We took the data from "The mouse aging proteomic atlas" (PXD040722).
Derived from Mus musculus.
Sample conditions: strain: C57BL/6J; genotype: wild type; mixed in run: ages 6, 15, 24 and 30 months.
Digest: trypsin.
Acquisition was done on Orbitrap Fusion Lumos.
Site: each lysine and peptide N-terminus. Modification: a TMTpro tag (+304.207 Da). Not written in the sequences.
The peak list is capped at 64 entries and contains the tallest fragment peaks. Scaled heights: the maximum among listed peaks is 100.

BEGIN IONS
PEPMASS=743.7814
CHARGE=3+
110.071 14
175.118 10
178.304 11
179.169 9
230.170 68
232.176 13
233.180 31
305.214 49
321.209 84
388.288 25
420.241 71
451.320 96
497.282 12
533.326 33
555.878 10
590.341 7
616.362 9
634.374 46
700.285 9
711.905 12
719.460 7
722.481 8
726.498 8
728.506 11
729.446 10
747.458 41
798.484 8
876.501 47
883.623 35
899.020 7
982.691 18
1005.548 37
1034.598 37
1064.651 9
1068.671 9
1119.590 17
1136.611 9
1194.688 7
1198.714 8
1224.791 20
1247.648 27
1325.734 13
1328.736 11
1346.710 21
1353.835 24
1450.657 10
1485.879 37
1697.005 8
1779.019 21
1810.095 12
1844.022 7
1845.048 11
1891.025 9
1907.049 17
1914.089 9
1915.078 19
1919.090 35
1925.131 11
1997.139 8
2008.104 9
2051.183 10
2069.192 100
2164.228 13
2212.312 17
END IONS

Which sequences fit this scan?
DLTLEENQVKK
Match confidence: 0.99

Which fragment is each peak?
451.320 y1 +K | 883.623 y2 +K | 982.691 y3 +V | 555.878 y4++ +Q | 1224.791 y5 +N | 1353.835 y6 +E | 798.484 y8++ +LE | 1697.005 y9 +T | 1810.095 y10 +L | 420.241 b1 +D | 533.326 b2 +L | 634.374 b3 +T | 747.458 b4 +L | 876.501 b5 +E | 1005.548 b6 +E | 1119.590 b7 +N | 1247.648 b8 +Q | 1346.710 b9 +V | 1779.019 b10 +K | 616.362 b3-H2O | 729.446 b4-H2O | 719.460 a4 | 305.214 tag ion

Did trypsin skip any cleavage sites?
n = 1; after K10.

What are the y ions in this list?
y1, y2, y3, y4, y5, y6, y8, y9 and y10.

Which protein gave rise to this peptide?
Structural maintenance of chromosomes protein 1A (Smc1a, Q9CU62), residues 364 to 374.

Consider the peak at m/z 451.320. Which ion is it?
The peak at m/z 451.320 is y1: the last residue (K), charge 1+.